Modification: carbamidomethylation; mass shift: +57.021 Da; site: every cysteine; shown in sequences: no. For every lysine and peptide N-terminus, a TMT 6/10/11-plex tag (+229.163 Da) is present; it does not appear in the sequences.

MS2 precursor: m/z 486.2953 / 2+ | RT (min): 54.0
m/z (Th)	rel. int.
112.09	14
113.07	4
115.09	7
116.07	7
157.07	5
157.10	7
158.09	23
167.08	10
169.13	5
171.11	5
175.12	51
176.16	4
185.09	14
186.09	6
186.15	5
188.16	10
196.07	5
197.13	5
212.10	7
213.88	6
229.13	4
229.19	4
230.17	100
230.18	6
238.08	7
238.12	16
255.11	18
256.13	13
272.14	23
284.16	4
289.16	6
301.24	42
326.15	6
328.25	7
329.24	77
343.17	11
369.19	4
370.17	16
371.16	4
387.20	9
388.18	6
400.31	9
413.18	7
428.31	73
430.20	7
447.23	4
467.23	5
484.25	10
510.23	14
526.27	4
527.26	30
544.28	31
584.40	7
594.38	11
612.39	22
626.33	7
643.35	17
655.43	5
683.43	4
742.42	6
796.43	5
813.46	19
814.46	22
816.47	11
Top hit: VVPSANR
Chance of being right: 0.99
Modified residues: only the fixed ones
Formula: C39[13C]4H75N12[15N]O12
Calculated mass: 970.5763 Da
Error: -0.2 ppm
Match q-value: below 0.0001
Ions assigned:
112.09 Imm-R-17
157.10 int(PS-28)
158.09 y1-17
167.08 int(PS-18)
169.13 int(VP-28)
175.12 y1
185.09 int(PS)
186.09 int(AN)
197.13 int(VP)
230.17 intact tag
238.12 int(PSA-18)
256.13 int(PSA)
272.14 y2-17
284.16 int(VPS)
289.16 y2
301.24 a1
329.24 b1
343.17 y3-17
370.17 int(PSAN)
400.31 a2
428.31 b2
430.20 y4-17
447.23 y4
526.27 y5-18
527.26 y5-17
544.28 y5
584.40 a4
594.38 b4-18
612.39 b4
626.33 y6-17
643.35 y6
655.43 a5
683.43 b5

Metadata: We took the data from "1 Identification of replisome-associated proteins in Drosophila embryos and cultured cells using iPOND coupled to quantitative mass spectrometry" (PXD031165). Sample organism: Drosophila melanogaster. The sample: material: whole embryos; time: 3-5 h after egg laying (post-MZT); extract: iPOND streptavidin pull-down of EdU-labelled nascent chromatin; multiplexed conditions: EdU pulse and thymidine chase replicates. Digest: trypsin. Peptide fragmentation: HCD.